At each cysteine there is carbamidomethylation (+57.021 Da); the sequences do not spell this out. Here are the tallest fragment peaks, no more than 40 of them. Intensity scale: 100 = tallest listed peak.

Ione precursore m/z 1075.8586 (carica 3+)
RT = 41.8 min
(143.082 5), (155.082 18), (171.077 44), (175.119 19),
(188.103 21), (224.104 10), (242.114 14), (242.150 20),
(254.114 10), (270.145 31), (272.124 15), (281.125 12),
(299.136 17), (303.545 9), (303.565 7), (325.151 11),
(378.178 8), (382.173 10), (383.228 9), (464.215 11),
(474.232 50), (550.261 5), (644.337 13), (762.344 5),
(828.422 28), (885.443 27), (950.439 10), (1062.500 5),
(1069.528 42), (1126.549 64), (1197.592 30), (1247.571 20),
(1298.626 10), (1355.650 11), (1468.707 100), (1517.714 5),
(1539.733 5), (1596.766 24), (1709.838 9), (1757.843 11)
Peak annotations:
175.119  y1 +R
474.232  y4 +P[Oxidation]GE
644.337  y6 +GL
828.422  y8 +PS
885.443  y9 +G
1069.528  y11 +PS
1126.549  y12 +G
1197.592  y13 +A
1298.626  y14 +T
1355.650  y15 +G
1468.707  y16 +P[Oxidation]
1539.733  y17 +A
1596.766  y18 +G
1709.838  y19 +L
155.082  b2 +GP
242.114  b3 +S
299.136  b4 +G
550.261  b7 +PPG
762.344  b9 +PD
1247.571  b14
1757.843  b20
224.104  b3-H2O
281.125  b4-H2O
378.178  b5-H2O
1517.714  b35-NH3++
143.082  int. P[Oxidation]G-CO
171.077  int. P[Oxidation]G
242.150  int. LGA
254.114  int. P[Oxidation]GT-H2O
270.145  int. P[Oxidation]GV
272.124  int. P[Oxidation]GT
383.228  int. P[Oxidation]GVL
464.215  int. PPGPD
Peptide call: GPSGPPGPDGNKGEP[Oxidation]GVLGAP[Oxidation]GTAGPSGPSGLP[Oxidation]GER
Estimated probability: 70%
Neutral mass: 3224.554 Da

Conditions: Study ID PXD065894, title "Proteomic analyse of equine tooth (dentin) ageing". Material from Equus caballus was analysed. Dentin powder decalcified with EDTA, then guanidine hydrochloride extraction, dialysis, trypsin digestion, C18 ZipTip desalting; nano-LC C18 90 min gradient, Q Exactive HF DDA top16 HCD, label-free quantification. The sample: material: dentin. Digested with trypsin. The experiment used Q Exactive HF as its mass spectrometer.